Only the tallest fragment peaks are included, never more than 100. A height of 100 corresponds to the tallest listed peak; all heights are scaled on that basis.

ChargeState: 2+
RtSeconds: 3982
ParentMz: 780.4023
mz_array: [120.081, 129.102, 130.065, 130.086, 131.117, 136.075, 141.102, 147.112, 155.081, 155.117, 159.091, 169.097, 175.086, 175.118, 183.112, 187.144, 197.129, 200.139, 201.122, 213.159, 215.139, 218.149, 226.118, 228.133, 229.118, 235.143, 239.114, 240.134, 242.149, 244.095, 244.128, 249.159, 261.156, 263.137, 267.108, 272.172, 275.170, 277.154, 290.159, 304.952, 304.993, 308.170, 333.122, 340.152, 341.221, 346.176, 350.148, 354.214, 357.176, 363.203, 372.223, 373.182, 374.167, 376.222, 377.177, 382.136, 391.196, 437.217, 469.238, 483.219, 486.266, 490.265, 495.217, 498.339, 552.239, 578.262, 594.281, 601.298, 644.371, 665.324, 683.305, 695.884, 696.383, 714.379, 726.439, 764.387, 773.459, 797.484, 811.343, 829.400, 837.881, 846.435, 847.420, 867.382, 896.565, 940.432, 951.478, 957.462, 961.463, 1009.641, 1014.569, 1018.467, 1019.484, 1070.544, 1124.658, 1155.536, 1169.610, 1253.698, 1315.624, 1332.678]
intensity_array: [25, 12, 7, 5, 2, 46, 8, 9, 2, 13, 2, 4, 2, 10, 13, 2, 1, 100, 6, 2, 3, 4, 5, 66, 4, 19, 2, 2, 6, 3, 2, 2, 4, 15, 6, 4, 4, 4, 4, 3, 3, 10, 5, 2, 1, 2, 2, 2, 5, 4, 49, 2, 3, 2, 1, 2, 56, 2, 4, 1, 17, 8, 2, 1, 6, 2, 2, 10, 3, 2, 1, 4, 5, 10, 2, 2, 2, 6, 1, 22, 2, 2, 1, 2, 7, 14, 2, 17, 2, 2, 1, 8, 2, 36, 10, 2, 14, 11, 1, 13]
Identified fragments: 200.14 -> a(2) | 228.13 -> b(2) | 391.20 -> b(3) | 372.22 -> y(4) | 136.08 -> imm. Y | 1070.54 -> y(10) | 829.40 -> y(8) | 235.14 -> internal YV-28 | 486.27 -> y(5) | 957.46 -> y(9) | 263.14 -> internal YV | 940.43 -> y(9)-17 | 1169.61 -> y(11) | 1332.68 -> y(12) | 129.10 -> y(1)-18 | 714.38 -> y(7) | 601.30 -> y(6) | 147.11 -> y(1) | 490.27 -> b(4) | 201.12 -> y(2)-17 | 242.15 -> internal LQ | 226.12 -> internal PGA | 357.18 -> internal LQD | 130.09 -> y(1)-17 | 218.15 -> y(2) | 275.17 -> y(3) | 469.24 -> y(5)-17 | 229.12 -> internal DL | 277.15 -> internal IY | 363.20 -> a(3) | 374.17 -> b(3)-17 | 249.16 -> internal IY-28 | 373.18 -> b(3)-18 | 354.21 -> y(4)-18 | 155.08 -> internal PG | 846.44 -> b(7) | 376.22 -> internal IYV | 213.16 -> internal VL
ID: NIYVLQDLDNPGAK
ID confidence: 0.99
Close rivals: none in contention
Modifications: none; Formula: C69H110N18O23; Calculated mass: 1558.7991 Da; Mass error: -5.8 ppm; Share of listed intensity explained: 71%; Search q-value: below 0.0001; Organism: Mus musculus; Observed mass: 1558.790 Da; Order not shown by the fragments: N1-I2

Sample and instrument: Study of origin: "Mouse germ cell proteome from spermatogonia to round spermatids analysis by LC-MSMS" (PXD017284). Origin (species): Mus musculus. Sample details: material: male germ cells; fraction: fraction 1. The digesting enzyme was trypsin. Spectra from Q Exactive HF, fragmentation method HCD.